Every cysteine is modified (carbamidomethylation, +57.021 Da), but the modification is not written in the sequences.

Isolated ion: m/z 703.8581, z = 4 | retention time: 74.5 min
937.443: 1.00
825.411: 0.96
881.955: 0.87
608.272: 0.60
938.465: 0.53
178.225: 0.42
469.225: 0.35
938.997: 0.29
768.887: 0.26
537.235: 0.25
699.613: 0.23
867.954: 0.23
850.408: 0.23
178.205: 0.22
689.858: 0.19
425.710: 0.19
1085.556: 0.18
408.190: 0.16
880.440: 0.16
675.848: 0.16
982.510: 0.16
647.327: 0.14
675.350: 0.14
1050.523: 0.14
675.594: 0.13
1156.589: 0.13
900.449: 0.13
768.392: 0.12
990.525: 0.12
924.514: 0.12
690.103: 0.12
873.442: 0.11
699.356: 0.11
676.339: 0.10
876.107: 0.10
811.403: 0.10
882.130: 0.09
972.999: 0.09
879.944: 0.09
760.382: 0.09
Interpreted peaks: 408.190 = y3 +CTK, 537.235 = y4 +E, 608.272 = y5 +A, 850.408 = y6 +K(+114.04), 425.710 = y6++, 937.443 = y7 +S, 469.225 = y7++, 1050.523 = y8 +L, 900.449 = y23+++, 675.594 = y23++++, 1085.556 = b10, 1156.589 = b11 +A, 647.327 = b12++ +H, 768.392 = b14++ +LE, 825.411 = b15++ +N, 881.955 = b16++ +L, 873.442 = b16-NH3++, 972.999 = b18-H2O++, 699.356 = parent-H2O++++, 675.848 = y23++++ iso1, 699.613 = parent-H2O++++ iso1
Peptide call: LGQAEKTELDAHLENLLSK(+114.04)AECTK
Est. probability: 99%
Runners-up: none in contention
Chemical formula: C118H198N34O43S | Calculated monoisotopic mass: 2811.4073 Da | Bond coverage: 12 of 23 | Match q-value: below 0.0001 | From protein: Endophilin-B1 (SH3GLB1, Q9Y371) | Organism: Homo sapiens

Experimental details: Species: Homo sapiens. Conditions of this sample: strain: HEK293T; material: cells; genotype: mysterin wild type overexpression; extract: K-ε-GG ubiquitin remnant peptide enrichment. Peptides were generated by digestion with trypsin. The peptide ions were fragmented by HCD; the mass spectrometer was Orbitrap Fusion Lumos.